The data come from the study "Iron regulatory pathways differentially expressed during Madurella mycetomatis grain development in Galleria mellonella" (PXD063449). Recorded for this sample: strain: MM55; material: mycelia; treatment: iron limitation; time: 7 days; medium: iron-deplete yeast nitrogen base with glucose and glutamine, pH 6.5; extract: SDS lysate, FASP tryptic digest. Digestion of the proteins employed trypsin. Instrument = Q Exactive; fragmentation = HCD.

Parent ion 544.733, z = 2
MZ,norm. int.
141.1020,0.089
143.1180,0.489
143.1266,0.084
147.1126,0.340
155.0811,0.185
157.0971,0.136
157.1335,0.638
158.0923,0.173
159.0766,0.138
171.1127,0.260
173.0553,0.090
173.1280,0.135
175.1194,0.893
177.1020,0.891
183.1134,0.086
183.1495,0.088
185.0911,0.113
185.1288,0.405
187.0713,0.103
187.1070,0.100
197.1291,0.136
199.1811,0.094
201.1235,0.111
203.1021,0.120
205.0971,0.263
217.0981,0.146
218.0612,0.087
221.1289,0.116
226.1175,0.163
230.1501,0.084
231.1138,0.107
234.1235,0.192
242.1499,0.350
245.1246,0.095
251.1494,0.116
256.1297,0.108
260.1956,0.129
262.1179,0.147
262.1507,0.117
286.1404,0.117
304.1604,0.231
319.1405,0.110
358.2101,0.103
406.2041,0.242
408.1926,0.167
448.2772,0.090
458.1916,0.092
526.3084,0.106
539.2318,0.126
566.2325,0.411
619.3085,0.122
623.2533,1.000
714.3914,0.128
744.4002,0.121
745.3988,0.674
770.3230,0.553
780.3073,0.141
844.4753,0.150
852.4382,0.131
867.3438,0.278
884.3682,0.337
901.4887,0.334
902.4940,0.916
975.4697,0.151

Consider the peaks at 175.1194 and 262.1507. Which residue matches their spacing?
The peaks are 87.0313 apart, matching serine (S) with residue mass 87.0320.

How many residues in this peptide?
10 residues in total.

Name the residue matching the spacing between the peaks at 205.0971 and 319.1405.
Gap of 114.0434 observed, consistent with residue mass 114.0429 for asparagine (N).

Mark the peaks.
175.1194 = y1, 262.1507 = y2, 406.2041 = y4, 566.2325 = y5, 623.2533 = y6, 770.3230 = y7, 884.3682 = y8, 205.0971 = b2, 319.1405 = b3, 158.0923 = y1-NH3, 245.1246 = y2-NH3, 867.3438 = y8-NH3, 177.1020 = a2

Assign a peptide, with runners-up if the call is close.
GFNFGC[+57.0215]GSSR
Confidence: firm, 99%
Not ruled out: none close

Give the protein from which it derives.
Homoaconitase, mitochondrial (MMYC01_206528, A0A175VYP3), residues 656 to 665.